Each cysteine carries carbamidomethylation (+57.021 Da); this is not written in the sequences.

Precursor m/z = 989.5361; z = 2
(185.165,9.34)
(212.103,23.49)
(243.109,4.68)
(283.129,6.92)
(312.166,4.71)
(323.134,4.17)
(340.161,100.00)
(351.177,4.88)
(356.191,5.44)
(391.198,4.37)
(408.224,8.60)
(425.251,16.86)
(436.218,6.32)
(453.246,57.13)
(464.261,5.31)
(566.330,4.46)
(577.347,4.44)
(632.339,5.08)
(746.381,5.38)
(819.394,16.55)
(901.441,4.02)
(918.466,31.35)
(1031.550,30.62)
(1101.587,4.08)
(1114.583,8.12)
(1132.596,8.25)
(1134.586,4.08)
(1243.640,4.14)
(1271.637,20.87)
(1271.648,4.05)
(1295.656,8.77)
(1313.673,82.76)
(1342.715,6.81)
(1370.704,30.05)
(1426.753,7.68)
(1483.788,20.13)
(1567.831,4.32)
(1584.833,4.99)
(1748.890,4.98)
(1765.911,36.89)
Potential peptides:
1. LVPNQIPDEIINHVITY (0.99)
Modifications: none; Monoisotopic mass: 1977.0571 Da; Mass error: +0.3 ppm; Matched intensity: 58%; Cleavages seen: 8 of 16; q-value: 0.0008; Precursor neutral mass: 1977.058 Da; Specificity: one end was not made by the enzyme
Fragment assignments:
283.129 y2
632.339 y5
746.381 y6
1101.587 y9
1313.673 y11
1426.753 y12
1765.911 y15
1483.788 b13
1295.656 y11-H2O
1748.890 y15-NH3
185.165 a2
340.161 PNQ internal
351.177 NHV internal
356.191 NQI internal
453.246 PNQI internal
464.261 INHV internal

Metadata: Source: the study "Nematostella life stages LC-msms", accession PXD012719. Species of origin: Nematostella vectensis. The peptides result from digestion with trypsin. Source instrument: Q Exactive. Fragment peaks have been charge-reduced to 1+ wherever their charge could be determined.